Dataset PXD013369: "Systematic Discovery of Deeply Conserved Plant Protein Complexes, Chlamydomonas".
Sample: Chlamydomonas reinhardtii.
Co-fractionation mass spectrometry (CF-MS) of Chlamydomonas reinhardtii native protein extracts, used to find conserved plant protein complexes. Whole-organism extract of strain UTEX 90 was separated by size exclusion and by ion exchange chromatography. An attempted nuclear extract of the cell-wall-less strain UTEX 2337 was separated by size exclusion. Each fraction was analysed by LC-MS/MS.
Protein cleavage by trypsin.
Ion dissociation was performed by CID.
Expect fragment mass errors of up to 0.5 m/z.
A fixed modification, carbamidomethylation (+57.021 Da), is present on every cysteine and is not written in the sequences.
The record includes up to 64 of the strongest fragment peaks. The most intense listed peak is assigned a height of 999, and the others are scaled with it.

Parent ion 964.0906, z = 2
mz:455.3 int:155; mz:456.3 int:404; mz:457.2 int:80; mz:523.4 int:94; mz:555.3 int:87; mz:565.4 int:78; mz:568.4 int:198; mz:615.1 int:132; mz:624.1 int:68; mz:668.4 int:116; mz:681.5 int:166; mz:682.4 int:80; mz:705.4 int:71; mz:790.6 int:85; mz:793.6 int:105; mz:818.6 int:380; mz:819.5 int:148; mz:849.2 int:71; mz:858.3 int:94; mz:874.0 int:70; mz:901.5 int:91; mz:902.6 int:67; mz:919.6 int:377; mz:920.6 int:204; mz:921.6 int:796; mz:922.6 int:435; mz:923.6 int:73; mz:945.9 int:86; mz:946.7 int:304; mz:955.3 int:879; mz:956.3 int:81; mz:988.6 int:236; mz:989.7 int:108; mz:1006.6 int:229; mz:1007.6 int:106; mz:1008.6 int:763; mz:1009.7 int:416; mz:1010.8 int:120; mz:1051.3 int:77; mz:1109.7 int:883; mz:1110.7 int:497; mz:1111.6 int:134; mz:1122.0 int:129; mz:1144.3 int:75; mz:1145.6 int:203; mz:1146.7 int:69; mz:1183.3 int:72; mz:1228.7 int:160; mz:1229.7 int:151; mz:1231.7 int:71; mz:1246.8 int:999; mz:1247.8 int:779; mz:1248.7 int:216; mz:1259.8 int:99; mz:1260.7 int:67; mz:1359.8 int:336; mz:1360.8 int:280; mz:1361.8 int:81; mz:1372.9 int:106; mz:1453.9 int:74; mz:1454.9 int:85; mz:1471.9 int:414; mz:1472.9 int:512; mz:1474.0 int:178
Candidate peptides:
1) LVELLLHTSPGVLVPALR, probability 99%
Formula: C90H155N23O23
Monoisotopic mass: 1926.1666 Da
Backbone bonds with an ion: 11 of 17
Source protein: Importin subunit alpha (CHLRE_04g215850v5, A8J9Q1)
Protein positions: 290-307
Organism: Chlamydomonas reinhardtii
Neutral mass: 1926.167 Da
Residues whose order the peaks leave open: L1-V2, P10-V12, P15-R18
Annotated peaks:
mz:455.3 int:155 = b4; mz:456.3 int:404 = y4; mz:457.2 int:80 = y4 isotope; mz:523.4 int:94 = ?; mz:555.3 int:87 = y5; mz:565.4 int:78 = ?; mz:568.4 int:198 = b5; mz:615.1 int:132 = y12-H2O 2+; mz:624.1 int:68 = y12 2+; mz:668.4 int:116 = y6; mz:681.5 int:166 = b6; mz:682.4 int:80 = b6 isotope; mz:705.4 int:71 = ?; mz:790.6 int:85 = a7; mz:793.6 int:105 = y15 2+; mz:818.6 int:380 = b7; mz:819.5 int:148 = b7 isotope; mz:849.2 int:71 = y16-H2O 2+; mz:858.3 int:94 = y16 2+; mz:874.0 int:70 = ?; mz:901.5 int:91 = b8-H2O; mz:902.6 int:67 = ?; mz:919.6 int:377 = b8; mz:920.6 int:204 = b8 isotope; mz:921.6 int:796 = y9; mz:922.6 int:435 = y9 isotope; mz:923.6 int:73 = ?; mz:945.9 int:86 = ?; mz:946.7 int:304 = ?; mz:955.3 int:879 = precursor-H2O 2+; mz:956.3 int:81 = ?; mz:988.6 int:236 = b9-H2O; mz:989.7 int:108 = b9-H2O isotope; mz:1006.6 int:229 = b9; mz:1007.6 int:106 = b9 isotope; mz:1008.6 int:763 = y10; mz:1009.7 int:416 = y10 isotope; mz:1010.8 int:120 = ?; mz:1051.3 int:77 = ?; mz:1109.7 int:883 = y11; mz:1110.7 int:497 = y11 isotope; mz:1111.6 int:134 = ?; mz:1122.0 int:129 = ?; mz:1144.3 int:75 = ?; mz:1145.6 int:203 = ?; mz:1146.7 int:69 = ?; mz:1183.3 int:72 = ?; mz:1228.7 int:160 = y12-H2O; mz:1229.7 int:151 = ?; mz:1231.7 int:71 = a12; mz:1246.8 int:999 = y12; mz:1247.8 int:779 = y12 isotope; mz:1248.7 int:216 = ?; mz:1259.8 int:99 = b12; mz:1260.7 int:67 = b12 isotope; mz:1359.8 int:336 = y13; mz:1360.8 int:280 = y13 isotope; mz:1361.8 int:81 = ?; mz:1372.9 int:106 = b13; mz:1453.9 int:74 = b14-H2O; mz:1454.9 int:85 = y14-H2O; mz:1471.9 int:414 = b14; mz:1472.9 int:512 = y14; mz:1474.0 int:178 = y14 isotope